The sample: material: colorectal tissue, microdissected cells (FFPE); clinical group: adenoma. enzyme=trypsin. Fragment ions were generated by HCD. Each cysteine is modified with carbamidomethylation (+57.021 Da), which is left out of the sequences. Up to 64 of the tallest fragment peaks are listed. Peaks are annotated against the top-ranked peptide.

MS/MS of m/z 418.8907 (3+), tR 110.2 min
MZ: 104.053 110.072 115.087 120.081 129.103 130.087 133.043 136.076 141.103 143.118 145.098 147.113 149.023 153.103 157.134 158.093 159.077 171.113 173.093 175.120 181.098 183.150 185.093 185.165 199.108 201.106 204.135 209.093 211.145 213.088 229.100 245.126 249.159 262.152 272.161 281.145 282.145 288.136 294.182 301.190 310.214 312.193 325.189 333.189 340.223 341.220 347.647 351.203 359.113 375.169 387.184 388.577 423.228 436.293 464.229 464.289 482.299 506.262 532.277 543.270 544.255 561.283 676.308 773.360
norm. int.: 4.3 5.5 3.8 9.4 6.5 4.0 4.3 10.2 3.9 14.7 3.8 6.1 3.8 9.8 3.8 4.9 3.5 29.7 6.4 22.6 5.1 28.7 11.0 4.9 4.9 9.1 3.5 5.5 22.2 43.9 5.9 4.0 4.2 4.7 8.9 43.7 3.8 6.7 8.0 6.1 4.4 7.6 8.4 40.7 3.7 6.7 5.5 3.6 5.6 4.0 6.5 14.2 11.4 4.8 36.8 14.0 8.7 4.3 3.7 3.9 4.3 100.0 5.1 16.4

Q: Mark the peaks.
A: 175.12 y1, 262.15 y2, 333.19 y3, 464.23 y4, 561.28 y5, 281.15 y5++, 676.31 y6, 773.36 y7, 387.18 y7++, 171.11 b2, 272.16 b3, 482.30 b5, 158.09 y1-NH3, 245.13 y2-NH3, 543.27 y5-H2O, 544.26 y5-NH3, 153.10 b2-H2O, 351.20 b4-H2O, 464.29 b5-H2O, 143.12 a2, 145.10 int AT-CO, 159.08 int AS, 173.09 int AT, 181.10 int TP-H2O, 183.15 int PL-CO, 185.09 int PD-CO, 199.11 int TP, 201.11 int PM-CO, 211.15 int PL, 213.09 int PD, 229.10 int PM, 294.18 int TPL-H2O, 312.19 int TPL, 423.23 int PLPD, 104.05 imm M

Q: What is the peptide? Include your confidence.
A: VATPLPDPMASR
Match confidence: almost certain

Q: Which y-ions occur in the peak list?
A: y1, y2, y3, y4, y5, y6 and y7.